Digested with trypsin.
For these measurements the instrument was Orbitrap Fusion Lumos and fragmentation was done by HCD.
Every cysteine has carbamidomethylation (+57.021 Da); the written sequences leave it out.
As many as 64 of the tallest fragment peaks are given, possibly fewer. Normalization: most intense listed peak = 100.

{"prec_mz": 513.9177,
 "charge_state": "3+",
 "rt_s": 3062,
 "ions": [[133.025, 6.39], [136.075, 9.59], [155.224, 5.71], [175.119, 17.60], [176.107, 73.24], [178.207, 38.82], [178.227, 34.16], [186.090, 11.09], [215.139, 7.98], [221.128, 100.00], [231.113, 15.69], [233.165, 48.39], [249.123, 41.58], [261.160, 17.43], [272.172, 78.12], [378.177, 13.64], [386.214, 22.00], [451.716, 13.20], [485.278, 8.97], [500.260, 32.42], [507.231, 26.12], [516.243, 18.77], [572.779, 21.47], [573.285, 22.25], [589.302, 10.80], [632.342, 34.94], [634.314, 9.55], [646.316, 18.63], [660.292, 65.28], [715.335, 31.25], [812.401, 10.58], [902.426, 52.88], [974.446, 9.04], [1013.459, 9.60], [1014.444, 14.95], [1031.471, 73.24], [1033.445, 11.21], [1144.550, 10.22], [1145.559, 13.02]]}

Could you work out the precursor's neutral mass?
Using (m/z − 1.00728) × 3, the mass is 1538.731 Da.

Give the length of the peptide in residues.
11 residues.

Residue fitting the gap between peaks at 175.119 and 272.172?
Measured gap 97.053 versus residue mass 97.053: a match to proline (P).

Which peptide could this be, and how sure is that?
1) FTFIEK(gg)CNNPR - near certain

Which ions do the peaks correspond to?
y1+ 175.119, a2+ 221.128, b2-H2O+ 231.113, int FI-CO 233.165, b2+ 249.123, int FI 261.160, y2+ 272.172, b3-H2O+ 378.177, y3+ 386.214, y6++ 451.716, y4+ 500.260, y7-H2O++ 507.231, y7++ 516.243, y8++ 572.779, y8++ M+1 573.285, int FIEK(gg) 632.342, y9++ 646.316, y5+ 660.292, y6+ 902.426, y7-H2O+ 1013.459, y7-NH3+ 1014.444, y7+ 1031.471, y8+ 1144.550, y8+ M+1 1145.559

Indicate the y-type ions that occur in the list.
y1, y2, y3, y4, y5, y6, y7, y8 and y9.

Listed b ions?
b2.

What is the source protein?
T-complex protein 1 subunit zeta (CCT6A, P40227), residues 360 to 370.